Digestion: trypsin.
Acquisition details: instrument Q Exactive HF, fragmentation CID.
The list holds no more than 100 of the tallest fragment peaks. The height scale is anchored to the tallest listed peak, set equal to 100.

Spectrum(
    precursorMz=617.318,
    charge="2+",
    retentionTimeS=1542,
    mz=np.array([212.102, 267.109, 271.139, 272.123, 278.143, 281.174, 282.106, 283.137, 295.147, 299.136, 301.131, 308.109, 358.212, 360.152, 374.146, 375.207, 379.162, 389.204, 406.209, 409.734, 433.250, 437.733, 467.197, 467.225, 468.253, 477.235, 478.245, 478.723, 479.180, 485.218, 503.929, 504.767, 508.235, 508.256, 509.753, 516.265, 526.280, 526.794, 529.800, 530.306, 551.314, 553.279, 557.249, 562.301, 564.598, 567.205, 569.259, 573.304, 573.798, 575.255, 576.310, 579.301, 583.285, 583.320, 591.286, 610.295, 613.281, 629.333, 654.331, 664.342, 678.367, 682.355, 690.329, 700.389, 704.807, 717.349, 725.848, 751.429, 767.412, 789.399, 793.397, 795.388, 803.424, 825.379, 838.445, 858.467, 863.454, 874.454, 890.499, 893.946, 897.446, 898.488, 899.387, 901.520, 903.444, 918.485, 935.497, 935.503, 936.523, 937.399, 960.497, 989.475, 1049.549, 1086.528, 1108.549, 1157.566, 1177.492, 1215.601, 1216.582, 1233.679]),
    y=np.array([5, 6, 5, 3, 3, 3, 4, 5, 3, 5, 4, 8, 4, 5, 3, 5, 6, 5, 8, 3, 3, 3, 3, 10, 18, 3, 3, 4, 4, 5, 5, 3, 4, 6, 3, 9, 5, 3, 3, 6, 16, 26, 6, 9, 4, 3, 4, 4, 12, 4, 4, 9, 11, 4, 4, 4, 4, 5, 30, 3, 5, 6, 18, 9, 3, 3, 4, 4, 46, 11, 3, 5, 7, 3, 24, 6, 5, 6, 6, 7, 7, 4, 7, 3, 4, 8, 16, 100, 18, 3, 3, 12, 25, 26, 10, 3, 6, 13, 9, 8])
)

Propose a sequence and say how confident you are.
- SPNPALTFC[Carbamidomethyl]VK	confident

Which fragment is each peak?
406.21 is y3, 553.28 is y4, 654.33 is y5, 767.41 is y6, 838.45 is y7, 935.50 is y8, 468.25 is y8++, 1049.55 is y9, 573.80 is y10++, 299.14 is b3, 467.23 is b5, 375.21 is y6-H2O++, 918.49 is y8-NH3, 516.27 is y9-H2O++, 282.11 is b3-NH3, 379.16 is b4-NH3, 562.30 is b6-H2O, 664.34 is b7-NH3, 271.14 is a3, 212.10 is internal-PN, 690.33 is internal-PALTFC[Carbamidomethyl]

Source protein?
Pleckstrin homology-like domain family B member 1 (Phldb1, Q6PDH0), residues 1326 to 1336.

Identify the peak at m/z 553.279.
Ion: y4. m/z: 553.279. Corresponds to the last 4 residues (FCVK), charge 1+.

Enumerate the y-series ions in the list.
y3, y4, y5, y6, y7, y8, y9 and y10.

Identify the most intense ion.
It is y8 at m/z 935.503: the last 8 residues (PALTFCVK), charge 1+.